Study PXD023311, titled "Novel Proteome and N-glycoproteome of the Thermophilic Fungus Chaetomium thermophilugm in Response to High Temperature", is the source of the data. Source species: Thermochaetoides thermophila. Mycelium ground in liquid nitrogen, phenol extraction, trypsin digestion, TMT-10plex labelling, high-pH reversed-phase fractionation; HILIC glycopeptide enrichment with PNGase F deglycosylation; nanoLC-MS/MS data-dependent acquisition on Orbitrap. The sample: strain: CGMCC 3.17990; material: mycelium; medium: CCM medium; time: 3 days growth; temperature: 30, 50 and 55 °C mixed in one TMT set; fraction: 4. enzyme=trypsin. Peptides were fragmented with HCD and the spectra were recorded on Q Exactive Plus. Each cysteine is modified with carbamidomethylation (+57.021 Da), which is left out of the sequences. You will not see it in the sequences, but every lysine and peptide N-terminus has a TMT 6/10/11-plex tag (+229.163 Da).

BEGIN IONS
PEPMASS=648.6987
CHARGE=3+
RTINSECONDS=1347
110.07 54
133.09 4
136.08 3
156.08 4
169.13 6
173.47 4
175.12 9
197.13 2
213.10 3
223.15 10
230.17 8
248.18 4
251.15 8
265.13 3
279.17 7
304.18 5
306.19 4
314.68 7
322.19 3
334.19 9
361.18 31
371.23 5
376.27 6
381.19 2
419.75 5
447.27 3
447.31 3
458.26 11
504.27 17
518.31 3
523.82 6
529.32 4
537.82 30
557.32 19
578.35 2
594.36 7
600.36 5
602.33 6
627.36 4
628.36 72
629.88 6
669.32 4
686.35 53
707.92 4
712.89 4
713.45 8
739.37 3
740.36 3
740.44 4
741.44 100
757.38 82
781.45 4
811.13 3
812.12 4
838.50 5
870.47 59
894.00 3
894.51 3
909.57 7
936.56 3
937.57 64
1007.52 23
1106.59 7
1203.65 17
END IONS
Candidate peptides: {"NNVAIPVHIAPLDGER": "almost certain"}
Modifications: only the fixed ones; Chemical formula: C83[13C]4H143N24[15N]O25; Error: -2.5 ppm; Share of listed intensity explained: 86%; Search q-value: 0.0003; Taxon: Chaetomium thermophilum; Neutral mass: 1943.074 Da
Peak labels: 175.12 y1 +R | 361.18 y3 +GE | 686.35 y6 +PLD | 757.38 y7 +A | 870.47 y8 +I | 1007.52 y9 +H | 504.27 y9 2+ | 1106.59 y10 +V | 1203.65 y11 +P | 602.33 y11 2+ | 458.26 b2 +NN | 557.32 b3 +V | 628.36 b4 +A | 741.44 b5 +I | 838.50 b6 +P | 937.57 b7 +V | 537.82 b8 2+ +H | 594.36 b9 2+ +I | 629.88 b10 2+ +A | 669.32 y6-NH3 | 739.37 y7-H2O | 740.36 y7-NH3 | 713.45 a5 | 909.57 a7 | 169.13 internal PV-CO | 197.13 internal PV | 223.15 internal HI-CO | 251.15 internal HI | 322.19 internal HIA | 334.19 internal PVH | 447.27 internal IPVH | 518.31 internal PVHIA | 110.07 imm. H | 230.17 intact tag